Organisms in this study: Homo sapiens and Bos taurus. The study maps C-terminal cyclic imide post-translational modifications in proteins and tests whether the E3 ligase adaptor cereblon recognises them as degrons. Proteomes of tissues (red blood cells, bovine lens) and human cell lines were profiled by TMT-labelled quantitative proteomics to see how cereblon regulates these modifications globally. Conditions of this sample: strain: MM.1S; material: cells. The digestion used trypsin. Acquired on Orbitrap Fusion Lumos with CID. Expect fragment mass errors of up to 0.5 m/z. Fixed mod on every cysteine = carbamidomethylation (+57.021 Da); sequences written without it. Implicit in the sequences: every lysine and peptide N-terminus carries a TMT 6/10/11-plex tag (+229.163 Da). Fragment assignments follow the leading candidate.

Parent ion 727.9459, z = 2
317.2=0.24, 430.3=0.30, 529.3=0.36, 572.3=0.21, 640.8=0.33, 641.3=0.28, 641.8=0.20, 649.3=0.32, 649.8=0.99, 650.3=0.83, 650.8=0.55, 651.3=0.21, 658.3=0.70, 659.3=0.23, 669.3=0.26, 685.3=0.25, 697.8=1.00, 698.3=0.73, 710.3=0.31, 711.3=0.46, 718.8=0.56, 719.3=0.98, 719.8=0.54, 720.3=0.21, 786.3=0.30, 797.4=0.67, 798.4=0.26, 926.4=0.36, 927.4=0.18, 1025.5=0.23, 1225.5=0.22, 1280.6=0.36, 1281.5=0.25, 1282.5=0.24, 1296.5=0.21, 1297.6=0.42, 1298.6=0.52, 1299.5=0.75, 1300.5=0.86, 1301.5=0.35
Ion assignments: 669.3 y3, 797.4 y4, 926.4 y5, 1025.5 y6, 317.2 b1, 430.3 b2, 529.3 b3, 658.3 b4, 786.3 b5, 1280.6 b7, 640.8 b7²⁺, 719.3 parent-H2O²⁺, 659.3 b4 isotope, 798.4 y4 isotope, 927.4 y5 isotope, 1281.5 b7 isotope
Proposed peptides:
1) SLVEQHKR (confidence 0.99)
Explained intensity: 35%
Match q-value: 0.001
Protein match: Nuclear mitotic apparatus protein 1 (NUMA1, Q14980)
Organism: Homo sapiens
Order not fixed by the main ion series: H6-K7